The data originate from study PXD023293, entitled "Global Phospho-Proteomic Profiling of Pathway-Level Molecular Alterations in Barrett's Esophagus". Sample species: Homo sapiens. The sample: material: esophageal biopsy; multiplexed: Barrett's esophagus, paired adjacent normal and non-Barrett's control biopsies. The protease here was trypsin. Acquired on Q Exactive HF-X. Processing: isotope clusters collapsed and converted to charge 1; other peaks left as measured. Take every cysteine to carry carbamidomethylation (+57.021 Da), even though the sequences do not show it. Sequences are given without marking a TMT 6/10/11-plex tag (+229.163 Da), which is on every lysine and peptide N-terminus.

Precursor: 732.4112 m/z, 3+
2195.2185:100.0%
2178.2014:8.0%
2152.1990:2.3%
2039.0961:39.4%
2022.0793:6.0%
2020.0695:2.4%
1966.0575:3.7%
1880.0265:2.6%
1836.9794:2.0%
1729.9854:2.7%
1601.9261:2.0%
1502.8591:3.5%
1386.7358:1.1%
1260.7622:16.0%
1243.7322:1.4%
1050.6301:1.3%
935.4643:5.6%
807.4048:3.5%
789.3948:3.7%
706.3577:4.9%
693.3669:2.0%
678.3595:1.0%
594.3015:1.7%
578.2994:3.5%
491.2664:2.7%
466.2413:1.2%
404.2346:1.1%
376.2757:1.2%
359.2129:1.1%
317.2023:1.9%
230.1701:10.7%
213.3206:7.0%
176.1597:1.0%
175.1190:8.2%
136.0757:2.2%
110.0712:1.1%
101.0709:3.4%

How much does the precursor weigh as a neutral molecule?
It comes to 2194.212 Da, via (m/z − 1.00728) × 3.

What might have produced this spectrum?
* SSSSQTQPLKVQYQR, 99%

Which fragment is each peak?
y1 (175.1190), y3 (466.2413), y4 (594.3015), y5 (693.3669), y6 (1050.6301), y8 (1260.7622), b1 (317.2023), b2 (404.2346), b3 (491.2664), b4 (578.2994), b5 (706.3577), b6 (807.4048), b7 (935.4643), b10 (1502.8591), b11 (1601.9261), b12 (1729.9854), y8-NH3 (1243.7322), b6-H2O (789.3948), a5 (678.3595), precursor (2195.2185), imm. Q (101.0709), imm. Y (136.0757), tag ion (230.1701)